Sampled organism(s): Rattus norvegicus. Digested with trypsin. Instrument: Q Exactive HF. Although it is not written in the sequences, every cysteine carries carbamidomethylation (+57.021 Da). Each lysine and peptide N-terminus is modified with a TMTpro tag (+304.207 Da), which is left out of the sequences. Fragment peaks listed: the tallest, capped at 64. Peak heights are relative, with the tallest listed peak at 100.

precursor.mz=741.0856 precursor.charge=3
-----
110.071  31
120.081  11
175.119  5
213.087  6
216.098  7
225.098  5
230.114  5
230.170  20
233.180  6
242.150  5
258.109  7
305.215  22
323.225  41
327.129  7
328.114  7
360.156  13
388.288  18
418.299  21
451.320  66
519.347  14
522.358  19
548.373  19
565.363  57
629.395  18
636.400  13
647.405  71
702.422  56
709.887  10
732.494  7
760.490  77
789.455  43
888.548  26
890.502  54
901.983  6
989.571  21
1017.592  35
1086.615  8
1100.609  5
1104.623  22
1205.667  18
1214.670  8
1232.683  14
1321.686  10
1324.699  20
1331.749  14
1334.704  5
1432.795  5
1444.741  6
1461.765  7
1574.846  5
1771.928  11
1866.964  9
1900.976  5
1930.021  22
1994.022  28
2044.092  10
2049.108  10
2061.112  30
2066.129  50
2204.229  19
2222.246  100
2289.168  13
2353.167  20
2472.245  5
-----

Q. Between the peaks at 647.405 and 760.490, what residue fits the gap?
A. The gap is 113.085, which matches leucine or isoleucine (L/I), residue mass 113.084.

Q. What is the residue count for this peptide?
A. 14 residues in total.

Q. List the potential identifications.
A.
* LTQIQESQVTSHNK: 0.99

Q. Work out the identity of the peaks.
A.
* 110.07 = imm H
* 216.10 = internal SQ
* 225.10 = internal SH
* 230.11 = internal TQ
* 242.15 = internal QI
* 258.11 = internal QE
* 305.22 = tag ion
* 418.30 = b(1)
* 451.32 = y(1)
* 519.35 = b(2)
* 565.36 = y(2)
* 629.40 = b(3)-H2O
* 647.41 = b(3)
* 702.42 = y(3)
* 732.49 = a(4)
* 760.49 = b(4)
* 789.46 = y(4)
* 888.55 = b(5)
* 890.50 = y(5)
* 989.57 = y(6)
* 1017.59 = b(6)
* 1086.62 = b(7)-H2O
* 1100.61 = y(7)-NH3
* 1104.62 = b(7)
* 1214.67 = b(8)-H2O
* 1232.68 = b(8)
* 1331.75 = b(9)
* 1432.80 = b(10)
* 1444.74 = y(10)-NH3
* 1461.77 = y(10)
* 1574.85 = y(11)

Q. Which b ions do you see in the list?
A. b1, b2, b3, b4, b5, b6, b7, b8, b9 and b10.